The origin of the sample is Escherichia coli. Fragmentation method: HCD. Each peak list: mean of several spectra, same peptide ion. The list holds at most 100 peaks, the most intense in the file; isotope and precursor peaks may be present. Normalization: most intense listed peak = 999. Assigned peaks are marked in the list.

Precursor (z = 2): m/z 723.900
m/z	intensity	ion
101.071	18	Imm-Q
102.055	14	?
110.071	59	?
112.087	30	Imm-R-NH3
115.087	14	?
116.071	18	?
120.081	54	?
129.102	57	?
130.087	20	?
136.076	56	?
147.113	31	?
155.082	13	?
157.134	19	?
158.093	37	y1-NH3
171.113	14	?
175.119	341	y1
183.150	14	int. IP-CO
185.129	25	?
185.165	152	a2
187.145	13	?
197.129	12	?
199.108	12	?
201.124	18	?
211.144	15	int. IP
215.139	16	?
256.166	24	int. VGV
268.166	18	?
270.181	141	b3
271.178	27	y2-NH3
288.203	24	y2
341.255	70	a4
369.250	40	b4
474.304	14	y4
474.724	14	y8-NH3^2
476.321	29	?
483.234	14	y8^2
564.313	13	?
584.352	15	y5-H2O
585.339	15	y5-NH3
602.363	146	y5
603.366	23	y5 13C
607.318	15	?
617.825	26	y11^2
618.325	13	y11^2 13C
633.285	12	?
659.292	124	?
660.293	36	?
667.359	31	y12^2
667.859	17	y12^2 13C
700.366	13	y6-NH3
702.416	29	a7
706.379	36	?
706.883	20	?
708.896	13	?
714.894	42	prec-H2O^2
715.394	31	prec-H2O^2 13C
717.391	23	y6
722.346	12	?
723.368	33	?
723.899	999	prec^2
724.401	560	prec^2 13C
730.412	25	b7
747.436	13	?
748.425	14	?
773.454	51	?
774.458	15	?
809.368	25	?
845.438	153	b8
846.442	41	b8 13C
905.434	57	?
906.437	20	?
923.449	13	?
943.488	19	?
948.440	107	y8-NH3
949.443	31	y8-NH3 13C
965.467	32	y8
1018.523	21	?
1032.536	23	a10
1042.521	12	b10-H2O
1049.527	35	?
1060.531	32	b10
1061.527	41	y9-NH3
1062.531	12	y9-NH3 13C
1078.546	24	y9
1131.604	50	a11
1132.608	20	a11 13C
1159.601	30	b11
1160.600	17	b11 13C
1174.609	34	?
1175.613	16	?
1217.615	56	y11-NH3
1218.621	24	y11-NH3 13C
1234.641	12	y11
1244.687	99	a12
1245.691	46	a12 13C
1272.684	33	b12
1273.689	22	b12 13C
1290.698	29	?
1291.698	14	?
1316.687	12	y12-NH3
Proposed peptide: LVGVIPEDQSVLR, carrying a sodium ion in place of a proton (+21.982 Da) at an undetermined site
Posterior probability: 99%
Competing matches: none in contention
Protein: Septum site-determining protein MinD (minD, P0AEZ3)
Position in protein: 207-219
Protein's organism: Escherichia coli